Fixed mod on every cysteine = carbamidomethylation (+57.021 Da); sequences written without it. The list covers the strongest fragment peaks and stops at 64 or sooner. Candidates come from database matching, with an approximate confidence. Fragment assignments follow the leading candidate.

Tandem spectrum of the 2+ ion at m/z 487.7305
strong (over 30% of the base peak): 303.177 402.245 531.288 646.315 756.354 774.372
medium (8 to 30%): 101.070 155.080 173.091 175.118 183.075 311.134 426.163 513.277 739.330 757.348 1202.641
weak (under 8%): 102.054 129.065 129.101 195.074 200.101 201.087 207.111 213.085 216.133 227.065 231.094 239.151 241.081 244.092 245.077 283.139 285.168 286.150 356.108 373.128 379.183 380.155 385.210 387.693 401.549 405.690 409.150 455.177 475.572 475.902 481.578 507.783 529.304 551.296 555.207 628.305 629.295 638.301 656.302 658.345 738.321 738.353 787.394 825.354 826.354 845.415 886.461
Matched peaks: y(1) +R = 175.118, y(2) +Q = 303.177, y(3) +V = 402.245, y(4) +E = 531.288, y(5) +D = 646.315, y(6) +Q = 774.372, y(6)^2+ = 387.693, y(7) +A = 845.415, b(2) +EA = 201.087, y(2)-18 = 285.168, y(2)-17 = 286.150, y(4)-18 = 513.277, y(5)-18 = 628.305, y(5)-17 = 629.295, y(6)-18 = 756.354, y(6)-17 = 757.348, b(2)-18 = 183.075, b(3)-18 = 311.134, b(4)-18 = 426.163, b(5)-18 = 555.207, a(1) = 102.054, a(2) = 173.091, int. AQ = 200.101, int. DE-18 = 227.065, int. QD = 244.092, int. DE = 245.077, Imm-Q = 101.070
Likeliest peptide: EAQDEVQR
P(correct): 0.99
Calculated monoisotopic mass: 973.4465 Da
Explained intensity: 76%
Bonds covered: 7 of 7
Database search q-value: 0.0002
Taxon: Drosophila melanogaster
Precursor neutral mass: 973.446 Da
Residues the ladder does not order: none

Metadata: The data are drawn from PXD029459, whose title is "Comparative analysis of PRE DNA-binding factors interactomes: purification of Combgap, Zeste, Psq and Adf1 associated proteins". Sample organism: Drosophila melanogaster. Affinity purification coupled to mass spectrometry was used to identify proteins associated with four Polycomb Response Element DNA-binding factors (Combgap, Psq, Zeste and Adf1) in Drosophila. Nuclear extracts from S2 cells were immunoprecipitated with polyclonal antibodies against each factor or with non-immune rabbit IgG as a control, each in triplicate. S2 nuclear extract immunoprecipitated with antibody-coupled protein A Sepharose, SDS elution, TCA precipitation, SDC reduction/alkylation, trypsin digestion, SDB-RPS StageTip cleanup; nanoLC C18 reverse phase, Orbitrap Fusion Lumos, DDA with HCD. Sample details: strain: S2 cells; material: nuclear extract; extract: immunoprecipitation eluate. The proteins underwent trypsin digestion. For these measurements the instrument was Orbitrap Fusion Lumos.